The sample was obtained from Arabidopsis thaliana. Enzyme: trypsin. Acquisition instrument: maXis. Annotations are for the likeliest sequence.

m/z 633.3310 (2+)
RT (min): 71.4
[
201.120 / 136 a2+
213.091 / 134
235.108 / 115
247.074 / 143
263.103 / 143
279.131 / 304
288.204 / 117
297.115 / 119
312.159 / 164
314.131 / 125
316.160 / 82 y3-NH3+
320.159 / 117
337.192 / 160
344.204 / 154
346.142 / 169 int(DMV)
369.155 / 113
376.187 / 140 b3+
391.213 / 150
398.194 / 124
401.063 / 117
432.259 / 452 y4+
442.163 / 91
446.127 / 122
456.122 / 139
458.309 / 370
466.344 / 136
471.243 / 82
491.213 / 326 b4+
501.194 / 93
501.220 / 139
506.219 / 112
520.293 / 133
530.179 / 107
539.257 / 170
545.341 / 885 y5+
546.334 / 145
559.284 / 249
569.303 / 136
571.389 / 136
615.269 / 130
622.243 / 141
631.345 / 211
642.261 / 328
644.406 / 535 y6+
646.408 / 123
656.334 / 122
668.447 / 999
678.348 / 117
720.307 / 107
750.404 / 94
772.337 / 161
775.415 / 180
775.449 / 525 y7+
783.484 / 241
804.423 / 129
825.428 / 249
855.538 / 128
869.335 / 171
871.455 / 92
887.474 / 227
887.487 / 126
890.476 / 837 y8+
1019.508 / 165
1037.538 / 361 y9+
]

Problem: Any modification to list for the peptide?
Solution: Negative.

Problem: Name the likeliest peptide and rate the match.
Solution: DLFDMVIVSAR - secure

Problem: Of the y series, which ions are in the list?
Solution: y4, y5, y6, y7, y8 and y9.

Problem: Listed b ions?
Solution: b3 and b4.

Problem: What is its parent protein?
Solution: Uncharacterized protein At5g48960; K19E20.8 (K19E20.8, Q8W4J4), residues 397 to 407; it is shared, with other genes numbering 5.

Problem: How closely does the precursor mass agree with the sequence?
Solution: Taking 633.3316 as the calculated m/z, the error equals -0.9 ppm.